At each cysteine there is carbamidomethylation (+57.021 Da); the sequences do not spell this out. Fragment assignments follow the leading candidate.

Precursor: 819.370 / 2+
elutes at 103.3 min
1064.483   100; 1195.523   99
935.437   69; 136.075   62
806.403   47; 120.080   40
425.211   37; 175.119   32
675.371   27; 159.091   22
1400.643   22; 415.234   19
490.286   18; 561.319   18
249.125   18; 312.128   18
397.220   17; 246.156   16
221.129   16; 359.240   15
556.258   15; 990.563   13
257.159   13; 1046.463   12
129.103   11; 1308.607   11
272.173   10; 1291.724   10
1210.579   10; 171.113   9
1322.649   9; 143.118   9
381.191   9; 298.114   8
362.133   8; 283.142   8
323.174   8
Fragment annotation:
175.119: y(1) +R
246.156: y(2) +A
359.240: y(3) +L
490.286: y(4) +M
561.319: y(5) +A
675.371: y(6) +N
806.403: y(7) +M
935.437: y(8) +E
1064.483: y(9) +E
1195.523: y(10) +M
1308.607: y(11) +L
1046.463: y(9)-H2O
312.128: b(5)-H2O
425.211: b(6)-H2O
556.258: b(7)-H2O
143.118: GL-CO internal
171.113: GL internal
Leading candidate: GTGGGLMEEMNAMLAR
Reliability: fairly confident
PTMs: none
Matched intensity: 62%
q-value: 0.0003
Residues whose order the peaks leave open: G1-G5

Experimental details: The material is from Rattus norvegicus. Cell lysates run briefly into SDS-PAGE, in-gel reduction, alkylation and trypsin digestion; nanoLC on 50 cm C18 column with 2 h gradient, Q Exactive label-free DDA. The sample: material: neonatal cardiomyocyte and sympathetic neuron co-culture cells; treatment: co-culture with sympathetic stellate neurons. Proteins were proteolysed with trypsin. Instrument: Q Exactive.